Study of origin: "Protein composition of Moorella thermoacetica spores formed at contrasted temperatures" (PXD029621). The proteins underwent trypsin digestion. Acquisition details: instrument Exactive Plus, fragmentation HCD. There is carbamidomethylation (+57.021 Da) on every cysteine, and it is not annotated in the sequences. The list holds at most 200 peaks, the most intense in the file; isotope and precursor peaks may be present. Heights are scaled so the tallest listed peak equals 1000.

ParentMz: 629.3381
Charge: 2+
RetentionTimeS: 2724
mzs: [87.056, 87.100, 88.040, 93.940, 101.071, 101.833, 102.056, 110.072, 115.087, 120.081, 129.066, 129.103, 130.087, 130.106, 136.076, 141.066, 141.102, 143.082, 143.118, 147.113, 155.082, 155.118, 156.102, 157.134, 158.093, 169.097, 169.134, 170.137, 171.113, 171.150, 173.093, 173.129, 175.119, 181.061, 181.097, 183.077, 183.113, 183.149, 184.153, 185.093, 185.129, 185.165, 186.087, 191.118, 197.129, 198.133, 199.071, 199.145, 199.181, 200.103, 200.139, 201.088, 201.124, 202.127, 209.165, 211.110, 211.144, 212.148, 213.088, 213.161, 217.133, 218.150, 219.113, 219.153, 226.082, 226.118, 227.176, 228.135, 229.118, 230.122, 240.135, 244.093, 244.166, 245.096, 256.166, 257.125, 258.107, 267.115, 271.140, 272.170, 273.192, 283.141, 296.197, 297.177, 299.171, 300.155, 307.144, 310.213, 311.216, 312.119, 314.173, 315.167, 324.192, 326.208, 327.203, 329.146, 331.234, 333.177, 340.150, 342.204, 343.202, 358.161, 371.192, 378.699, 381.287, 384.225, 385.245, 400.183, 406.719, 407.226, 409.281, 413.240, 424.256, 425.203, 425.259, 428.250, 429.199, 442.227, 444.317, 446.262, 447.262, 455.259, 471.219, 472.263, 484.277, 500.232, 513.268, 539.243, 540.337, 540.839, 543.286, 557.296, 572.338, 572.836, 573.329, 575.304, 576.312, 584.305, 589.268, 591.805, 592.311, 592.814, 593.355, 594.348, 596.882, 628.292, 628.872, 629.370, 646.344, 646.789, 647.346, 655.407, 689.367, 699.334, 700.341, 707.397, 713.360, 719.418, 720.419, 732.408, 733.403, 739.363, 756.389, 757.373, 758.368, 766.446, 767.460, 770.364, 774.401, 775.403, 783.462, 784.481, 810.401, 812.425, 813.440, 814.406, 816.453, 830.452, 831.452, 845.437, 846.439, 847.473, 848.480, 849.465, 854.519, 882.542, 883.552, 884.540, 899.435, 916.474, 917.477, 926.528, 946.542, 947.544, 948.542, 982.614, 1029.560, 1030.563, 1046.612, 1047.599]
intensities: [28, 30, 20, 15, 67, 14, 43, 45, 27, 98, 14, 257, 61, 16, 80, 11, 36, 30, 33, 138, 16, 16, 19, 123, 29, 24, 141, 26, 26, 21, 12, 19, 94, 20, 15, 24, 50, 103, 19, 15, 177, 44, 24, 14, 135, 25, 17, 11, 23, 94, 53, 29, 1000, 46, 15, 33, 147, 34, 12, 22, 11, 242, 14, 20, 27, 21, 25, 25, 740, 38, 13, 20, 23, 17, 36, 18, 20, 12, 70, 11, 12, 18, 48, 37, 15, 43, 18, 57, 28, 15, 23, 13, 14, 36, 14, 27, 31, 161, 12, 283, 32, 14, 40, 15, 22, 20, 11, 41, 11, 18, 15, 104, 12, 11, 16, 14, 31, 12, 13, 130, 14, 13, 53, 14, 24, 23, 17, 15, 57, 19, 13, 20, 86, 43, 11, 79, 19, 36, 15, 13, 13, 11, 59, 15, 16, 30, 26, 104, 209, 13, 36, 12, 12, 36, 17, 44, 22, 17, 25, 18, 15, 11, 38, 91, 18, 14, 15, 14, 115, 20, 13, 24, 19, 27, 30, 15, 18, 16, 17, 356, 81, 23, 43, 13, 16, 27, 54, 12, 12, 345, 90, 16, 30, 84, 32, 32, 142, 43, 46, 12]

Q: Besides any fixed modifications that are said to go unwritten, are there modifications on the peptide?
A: No modification to report.

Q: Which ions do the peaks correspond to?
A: 147.113: y1+ +K, 218.150: y2+ +A, 333.177: y3+ +D, 446.262: y4+ +I, 575.304: y5+ +E, 646.344: y6+ +A, 774.401: y7+ +Q, 845.437: y8+ +A, 916.474: y9+ +A, 1029.560: y10+ +L, 229.118: b2+ +DI, 342.204: b3+ +L, 413.240: b4+ +A, 484.277: b5+ +A, 129.103: y1-H2O+, 130.087: y1-NH3+, 200.139: y2-H2O+, 315.167: y3-H2O+, 428.250: y4-H2O+, 557.296: y5-H2O+, 756.389: y7-H2O+, 757.373: y7-NH3+, 378.699: y7-H2O++, 211.110: b2-H2O+, 324.192: b3-H2O+, 88.040: a1+, 201.124: a2+, 385.245: a4+, 115.087: int. AA-CO, 143.082: int. AA, 157.134: int. LA-CO, 173.093: int. AE-CO, 183.077: int. AE-H2O, 185.129: int. LA, 199.181: int. IL-CO, 200.103: int. AQ, 201.088: int. AE, 227.176: int. IL, 256.166: int. LAA, 271.140: int. AAQ, 300.155: int. IDA, 314.173: int. AEI, 329.146: int. QAE, 340.150: int. EID-H2O, 358.161: int. EID, 384.225: int. LAAQ, 400.183: int. AQAE, 429.199: int. AEID, 442.227: int. QAEI, 101.071: imm. Q, 102.056: imm. E, 130.106: y1-H2O+ M+1, 202.127: a2+ M+1, 219.153: y2+ M+1, 230.122: b2+ M+1, 447.262: y4+ M+1, 576.312: y5+ M+1, 647.346: y6+ M+1, 775.403: y7+ M+1, 846.439: y8+ M+1, 917.477: y9+ M+1, 1030.563: y10+ M+1

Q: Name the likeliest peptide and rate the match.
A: DILAAQAEIDAK
ID confidence: secure
Lower-ranked matches: none found
Probable co-eluting peptide: LPVVQQM[+15.9949]ILAK, charge 2, m/z 628.38; its peaks: 211.144: b2+, 310.213: b3+, 331.234: y3+, 409.281: b4+, 444.317: y4+, 719.418: y6+, 847.473: y7+, 946.542: y8+